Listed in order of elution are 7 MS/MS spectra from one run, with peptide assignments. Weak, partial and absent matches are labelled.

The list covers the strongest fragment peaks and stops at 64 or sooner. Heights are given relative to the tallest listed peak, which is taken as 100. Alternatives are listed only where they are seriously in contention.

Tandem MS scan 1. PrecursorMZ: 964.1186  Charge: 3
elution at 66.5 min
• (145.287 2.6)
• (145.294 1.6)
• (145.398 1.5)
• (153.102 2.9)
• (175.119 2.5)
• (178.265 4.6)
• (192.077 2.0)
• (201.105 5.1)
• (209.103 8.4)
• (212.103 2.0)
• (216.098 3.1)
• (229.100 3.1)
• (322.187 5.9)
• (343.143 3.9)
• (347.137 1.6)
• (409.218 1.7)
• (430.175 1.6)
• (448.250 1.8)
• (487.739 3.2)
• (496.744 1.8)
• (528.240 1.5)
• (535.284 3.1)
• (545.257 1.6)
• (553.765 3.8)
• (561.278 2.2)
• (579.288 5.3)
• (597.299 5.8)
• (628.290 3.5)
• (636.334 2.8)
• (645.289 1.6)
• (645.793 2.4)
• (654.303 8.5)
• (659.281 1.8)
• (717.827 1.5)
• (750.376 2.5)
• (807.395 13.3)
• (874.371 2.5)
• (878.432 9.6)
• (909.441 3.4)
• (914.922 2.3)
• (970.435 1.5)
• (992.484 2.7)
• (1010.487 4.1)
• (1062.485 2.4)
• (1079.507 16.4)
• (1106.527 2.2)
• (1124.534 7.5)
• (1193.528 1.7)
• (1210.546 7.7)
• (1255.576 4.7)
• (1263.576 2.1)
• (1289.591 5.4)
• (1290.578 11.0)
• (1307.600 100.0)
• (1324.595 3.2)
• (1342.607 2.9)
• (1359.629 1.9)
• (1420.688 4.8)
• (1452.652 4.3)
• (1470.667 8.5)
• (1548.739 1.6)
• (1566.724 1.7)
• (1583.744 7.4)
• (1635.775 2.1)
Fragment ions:
y1	175.119
y4	448.250
y5	535.284
y6	636.334
y7	750.376
y8	807.395
y9	878.432
y11	1079.507
y12	1210.546
y13	1307.600
y13^2	654.303
y14	1420.688
y15	1548.739
y16	1635.775
b2	209.103
b3	322.187
b4	409.218
b6	597.299
b9	909.441
b10	1010.487
b11	1124.534
b12	1255.576
b12^2	628.290
b13	1342.607
b14	1470.667
b15	1583.744
y11-NH3	1062.485
y12-NH3	1193.528
y13-H2O	1289.591
y13-NH3	1290.578
y13-NH3^2	645.793
b6-H2O	579.288
b10-H2O	992.484
b10-H2O^2	496.744
b11-H2O	1106.527
b11-H2O^2	553.765
b13-H2O	1324.595
b14-H2O	1452.652
b15-NH3	1566.724
internal PM-CO	201.105
internal PN	212.103
internal NT	216.098
internal PM	229.100
internal PMN	343.143
internal TNM	347.137
internal PMNS	430.175
internal PNTTN	528.240
internal PNTTNM	659.281
Ranked matches: {"AHISTSPNTTNMSQIPMNSAGNTSSSVR": 0.99}
Elemental formula: C115H192N38O45S2
Error: -0.2 ppm
Protein: Transcription factor SFP1 (SFP1, P32432)
Peptide ends: one end was not made by the enzyme

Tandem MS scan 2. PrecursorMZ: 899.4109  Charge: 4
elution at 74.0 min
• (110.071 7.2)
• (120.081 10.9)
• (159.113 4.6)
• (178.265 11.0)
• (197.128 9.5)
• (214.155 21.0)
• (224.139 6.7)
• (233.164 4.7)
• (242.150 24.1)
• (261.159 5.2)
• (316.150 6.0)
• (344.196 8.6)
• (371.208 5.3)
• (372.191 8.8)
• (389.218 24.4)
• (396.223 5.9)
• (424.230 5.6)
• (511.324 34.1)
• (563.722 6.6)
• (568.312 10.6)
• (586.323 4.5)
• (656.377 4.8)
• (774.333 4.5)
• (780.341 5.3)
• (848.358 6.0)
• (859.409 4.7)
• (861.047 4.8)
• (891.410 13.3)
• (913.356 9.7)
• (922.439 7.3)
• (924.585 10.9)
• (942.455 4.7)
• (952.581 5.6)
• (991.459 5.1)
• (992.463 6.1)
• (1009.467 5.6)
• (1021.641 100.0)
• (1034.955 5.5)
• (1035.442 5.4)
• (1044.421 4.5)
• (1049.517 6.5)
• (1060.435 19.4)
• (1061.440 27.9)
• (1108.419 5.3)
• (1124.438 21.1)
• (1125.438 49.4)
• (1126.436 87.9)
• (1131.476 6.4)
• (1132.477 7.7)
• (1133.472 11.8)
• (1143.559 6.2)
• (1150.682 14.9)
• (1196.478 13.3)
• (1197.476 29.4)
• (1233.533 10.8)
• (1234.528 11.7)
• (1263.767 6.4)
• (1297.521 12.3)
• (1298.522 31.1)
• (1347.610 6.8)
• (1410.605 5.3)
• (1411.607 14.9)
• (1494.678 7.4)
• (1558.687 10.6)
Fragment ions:
y2	261.159
y25^3	891.410
b2	242.150
b8	922.439
b9	1009.467
b11	1233.533
b2-H2O	224.139
b9-H2O	991.459
a2	214.155
imm H	110.071
b9-H2O M+1	992.463
b11 M+1	1234.528
Ranked matches: {"QLALDEHDSHSAILEQPSHSTN(deam)C(cam)SSSNIAAMNK via the M+1 peak": 0.25, "QLALDEHDSHSAILEQPSHSTNC(cam)SSSN(deam)IAAMNK via the M+1 peak": 0.15}

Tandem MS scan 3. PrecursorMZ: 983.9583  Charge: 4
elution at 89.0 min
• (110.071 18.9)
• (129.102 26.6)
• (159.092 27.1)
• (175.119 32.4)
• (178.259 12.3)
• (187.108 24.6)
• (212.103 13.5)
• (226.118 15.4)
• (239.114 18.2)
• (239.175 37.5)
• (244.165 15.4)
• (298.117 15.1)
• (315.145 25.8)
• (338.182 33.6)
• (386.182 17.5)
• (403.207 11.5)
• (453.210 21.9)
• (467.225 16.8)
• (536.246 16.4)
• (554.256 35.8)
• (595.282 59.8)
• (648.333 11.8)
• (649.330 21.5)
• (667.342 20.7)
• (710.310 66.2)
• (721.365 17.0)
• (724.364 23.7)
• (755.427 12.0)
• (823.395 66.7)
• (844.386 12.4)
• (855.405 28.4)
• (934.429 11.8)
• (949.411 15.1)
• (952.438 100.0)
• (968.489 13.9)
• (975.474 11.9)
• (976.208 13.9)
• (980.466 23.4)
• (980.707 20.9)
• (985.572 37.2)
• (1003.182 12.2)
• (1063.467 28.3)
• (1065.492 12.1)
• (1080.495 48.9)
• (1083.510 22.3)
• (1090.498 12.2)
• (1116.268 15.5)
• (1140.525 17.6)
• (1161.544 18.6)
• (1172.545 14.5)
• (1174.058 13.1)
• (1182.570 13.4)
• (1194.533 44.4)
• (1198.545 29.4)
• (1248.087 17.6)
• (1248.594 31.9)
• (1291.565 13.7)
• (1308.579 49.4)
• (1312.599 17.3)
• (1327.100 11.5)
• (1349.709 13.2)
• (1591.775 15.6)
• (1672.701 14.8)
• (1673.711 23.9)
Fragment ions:
y1	175.119
y3	467.225
y7	949.411
y13	1672.701
y19^2	1161.544
b2	315.145
b3	386.182
b2-NH3	298.117
imm H	110.071
imm W	159.092
y13 M+1	1673.711
Ranked matches: {"WQAQPNNSLQLSQDGITHLQPNPDYHSYMTYER via the M+1 peak": 0.55}

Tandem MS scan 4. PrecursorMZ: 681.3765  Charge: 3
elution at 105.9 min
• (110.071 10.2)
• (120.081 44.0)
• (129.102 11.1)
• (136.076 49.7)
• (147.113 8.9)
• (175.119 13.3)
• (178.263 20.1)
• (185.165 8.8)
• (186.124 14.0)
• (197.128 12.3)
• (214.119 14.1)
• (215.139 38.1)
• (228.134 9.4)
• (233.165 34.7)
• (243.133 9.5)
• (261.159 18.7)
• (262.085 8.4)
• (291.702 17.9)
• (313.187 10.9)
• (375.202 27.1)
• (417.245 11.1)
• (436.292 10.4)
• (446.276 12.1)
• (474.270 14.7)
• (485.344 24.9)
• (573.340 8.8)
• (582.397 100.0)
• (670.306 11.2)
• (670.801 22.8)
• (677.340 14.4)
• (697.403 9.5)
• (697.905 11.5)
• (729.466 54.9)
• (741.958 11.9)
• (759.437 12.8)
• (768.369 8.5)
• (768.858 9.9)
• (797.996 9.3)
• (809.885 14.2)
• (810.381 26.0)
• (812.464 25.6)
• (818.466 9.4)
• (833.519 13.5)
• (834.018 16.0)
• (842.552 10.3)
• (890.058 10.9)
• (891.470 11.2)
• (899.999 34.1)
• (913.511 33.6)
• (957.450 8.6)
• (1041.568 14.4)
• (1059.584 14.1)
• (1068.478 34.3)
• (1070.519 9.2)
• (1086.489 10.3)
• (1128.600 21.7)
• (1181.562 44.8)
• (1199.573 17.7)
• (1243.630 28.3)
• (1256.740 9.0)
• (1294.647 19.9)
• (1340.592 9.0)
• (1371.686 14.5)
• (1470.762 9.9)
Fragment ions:
y1	147.113
y4	485.344
y5	582.397
y5^2	291.702
y6	729.466
y7	842.552
y10	1256.740
y11^2	697.403
y13^2	818.466
y14^2	899.999
b2	243.133
b8	1086.489
b9	1199.573
y1-H2O	129.102
b8-H2O	1068.478
b9-H2O	1181.562
b10-H2O	1294.647
a2	215.139
internal IF-CO	233.165
internal IF	261.159
internal PPIK	436.292
imm H	110.071
imm F	120.081
imm Y	136.076
y11^2 M+1	697.905
Ranked matches: {"ELYELHWDLIFPPIKK via the M+1 peak": 0.99}
Elemental formula: C101H149N21O24
Protein: E3 ubiquitin-protein ligase TOM1 (TOM1, Q03280)

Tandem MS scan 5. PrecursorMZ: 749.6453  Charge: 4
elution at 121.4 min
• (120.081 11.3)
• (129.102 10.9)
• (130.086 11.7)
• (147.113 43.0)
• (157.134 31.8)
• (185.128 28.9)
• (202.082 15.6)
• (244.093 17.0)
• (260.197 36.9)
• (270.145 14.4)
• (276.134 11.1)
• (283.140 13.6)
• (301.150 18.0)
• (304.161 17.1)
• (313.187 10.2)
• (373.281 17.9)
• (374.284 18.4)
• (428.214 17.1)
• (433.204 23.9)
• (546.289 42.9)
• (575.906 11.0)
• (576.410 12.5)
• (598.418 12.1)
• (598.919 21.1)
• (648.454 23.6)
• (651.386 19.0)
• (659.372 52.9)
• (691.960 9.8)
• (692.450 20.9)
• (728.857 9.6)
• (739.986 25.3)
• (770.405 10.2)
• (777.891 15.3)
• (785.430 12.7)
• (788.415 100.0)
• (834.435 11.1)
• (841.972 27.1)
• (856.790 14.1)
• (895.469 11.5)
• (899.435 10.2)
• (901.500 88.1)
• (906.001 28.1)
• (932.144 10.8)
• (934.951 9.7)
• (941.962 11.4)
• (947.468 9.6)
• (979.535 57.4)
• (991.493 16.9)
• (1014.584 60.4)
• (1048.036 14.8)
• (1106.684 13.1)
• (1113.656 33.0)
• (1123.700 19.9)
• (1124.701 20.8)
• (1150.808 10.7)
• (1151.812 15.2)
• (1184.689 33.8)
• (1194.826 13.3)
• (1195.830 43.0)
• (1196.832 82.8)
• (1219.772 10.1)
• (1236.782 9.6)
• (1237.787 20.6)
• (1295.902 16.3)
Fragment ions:
y2	304.161
y3	433.204
y4	546.289
y5	659.372
y6	788.415
y7	901.500
y8	1014.584
y9	1113.656
y10	1184.689
y21^3	856.790
b2	185.128
b3	313.187
b4	428.214
b16^2	941.962
b17^2	991.493
b18^2	1048.036
y6-H2O	770.405
a2	157.134
internal QD	244.093
Ranked matches: {"LAQDPQTMEHYKQQIAVLIELLEER": 0.99}
Elemental formula: C132H215N35O42S
Error: +1.2 ppm
Protein: Condensin complex subunit 1 (YCS4, Q06156)
Peptide ends: one end was not made by the enzyme

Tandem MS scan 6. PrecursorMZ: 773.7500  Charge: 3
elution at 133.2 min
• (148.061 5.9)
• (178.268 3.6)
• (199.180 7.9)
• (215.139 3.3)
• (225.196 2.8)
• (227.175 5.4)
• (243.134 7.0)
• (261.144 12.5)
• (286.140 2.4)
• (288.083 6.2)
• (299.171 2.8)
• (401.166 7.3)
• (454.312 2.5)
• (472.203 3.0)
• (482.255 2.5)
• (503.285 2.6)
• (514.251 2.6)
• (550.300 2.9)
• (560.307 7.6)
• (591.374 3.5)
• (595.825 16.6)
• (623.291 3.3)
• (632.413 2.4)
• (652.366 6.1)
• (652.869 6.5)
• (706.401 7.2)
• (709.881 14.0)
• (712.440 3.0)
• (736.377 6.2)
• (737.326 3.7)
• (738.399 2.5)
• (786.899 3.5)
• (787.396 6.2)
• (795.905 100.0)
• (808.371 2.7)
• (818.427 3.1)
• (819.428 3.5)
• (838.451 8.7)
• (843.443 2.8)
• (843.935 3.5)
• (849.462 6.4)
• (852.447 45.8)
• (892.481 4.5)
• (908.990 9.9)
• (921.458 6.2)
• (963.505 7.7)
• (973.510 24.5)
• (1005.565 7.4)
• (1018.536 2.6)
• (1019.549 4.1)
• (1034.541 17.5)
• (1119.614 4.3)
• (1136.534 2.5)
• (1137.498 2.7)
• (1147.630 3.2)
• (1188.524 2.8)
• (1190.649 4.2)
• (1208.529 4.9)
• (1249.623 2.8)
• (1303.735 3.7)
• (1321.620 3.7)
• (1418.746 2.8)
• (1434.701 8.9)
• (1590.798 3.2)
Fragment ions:
y1	148.061
y2	261.144
b4	454.312
b5	591.374
b6	706.401
b7	892.481
b8	1005.565
b8^2	503.285
b9	1119.614
b9^2	560.307
b10	1190.649
b10^2	595.825
b11	1303.735
b11^2	652.366
b12	1418.746
b12^2	709.881
b13^2	738.399
b14	1590.798
b14^2	795.905
b15^2	852.447
b16^2	908.990
b17^2	973.510
y2-H2O	243.134
b14-H2O^2	786.899
b14-NH3^2	787.396
b15-H2O^2	843.443
b15-NH3^2	843.935
internal LI-CO	199.180
internal LI	227.175
internal LDG	286.140
internal DGD	288.083
internal LNA	299.171
internal LDGD	401.166
b11^2 M+1	652.869
Ranked matches: {"RLIAHDWLNALDGDLIELLE": 0.99}
Elemental formula: C105H167N27O32
Error: +0.5 ppm
Protein: Condensin complex subunit 3 (YCG1, Q06680)
Peptide ends: one end was not made by the enzyme

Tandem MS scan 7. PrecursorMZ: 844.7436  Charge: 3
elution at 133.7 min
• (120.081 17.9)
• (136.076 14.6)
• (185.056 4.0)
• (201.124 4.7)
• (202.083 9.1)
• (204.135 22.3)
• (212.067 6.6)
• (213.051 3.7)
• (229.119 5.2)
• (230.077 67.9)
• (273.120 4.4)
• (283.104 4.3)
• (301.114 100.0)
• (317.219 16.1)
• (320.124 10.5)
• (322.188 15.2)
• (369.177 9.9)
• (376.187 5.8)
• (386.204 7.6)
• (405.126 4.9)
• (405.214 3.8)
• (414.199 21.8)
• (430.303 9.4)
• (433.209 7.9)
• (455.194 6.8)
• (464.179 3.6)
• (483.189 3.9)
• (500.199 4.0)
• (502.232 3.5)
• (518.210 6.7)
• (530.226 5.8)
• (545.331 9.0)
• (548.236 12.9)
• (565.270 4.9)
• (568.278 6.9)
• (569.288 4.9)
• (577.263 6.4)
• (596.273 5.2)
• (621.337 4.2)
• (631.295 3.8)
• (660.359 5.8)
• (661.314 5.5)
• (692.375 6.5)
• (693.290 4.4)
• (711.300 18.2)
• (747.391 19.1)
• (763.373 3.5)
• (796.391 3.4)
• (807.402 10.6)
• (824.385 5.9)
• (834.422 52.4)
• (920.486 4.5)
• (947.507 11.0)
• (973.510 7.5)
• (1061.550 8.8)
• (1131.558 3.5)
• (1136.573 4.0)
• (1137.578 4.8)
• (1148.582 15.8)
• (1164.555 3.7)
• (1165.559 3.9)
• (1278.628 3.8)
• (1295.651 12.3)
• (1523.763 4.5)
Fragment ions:
y2	204.135
y3	317.219
y4	430.303
y5	545.331
y6	660.359
y7	747.391
y8	834.422
y9	947.507
y10	1061.550
y11	1148.582
y12	1295.651
y14	1523.763
b2	230.077
b3	301.114
b4	414.199
b5	577.263
y11-NH3	1131.558
y12-NH3	1278.628
b2-H2O	212.067
b2-NH3	213.051
b3-H2O	283.104
a2	202.083
a3	273.120
a4	386.204
internal LS	201.124
internal ID	229.119
internal N(deam)GF	320.124
internal FID	376.187
internal SSDD	405.126
internal N(deam)GFI	433.209
internal YN(deam)GF	483.189
imm F	120.081
imm Y	136.076
Ranked matches: {"DNAIYN(deam)GFIDIFSNLSSDDLLGK": 0.95}
Elemental formula: C113H170N26O40
Error: +0.9 ppm
Protein: Condensin complex subunit 1 (YCS4, Q06156)

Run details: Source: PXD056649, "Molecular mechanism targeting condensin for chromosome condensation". The analysed material came from Saccharomyces cerevisiae. Crosslinking mass spectrometry of recombinant budding yeast proteins to map how the shugoshin Sgo1 binds the condensin subunit Ycg1. Full-length Sgo1 with the condensin holo-complex, and an Sgo1 fragment (350-590) with a Ycg1-Brn1 subcomplex, were crosslinked with BS3 or EDC and the crosslinked bands were digested and analysed. The peptides result from digestion with trypsin. Which instrument? Orbitrap Fusion Lumos.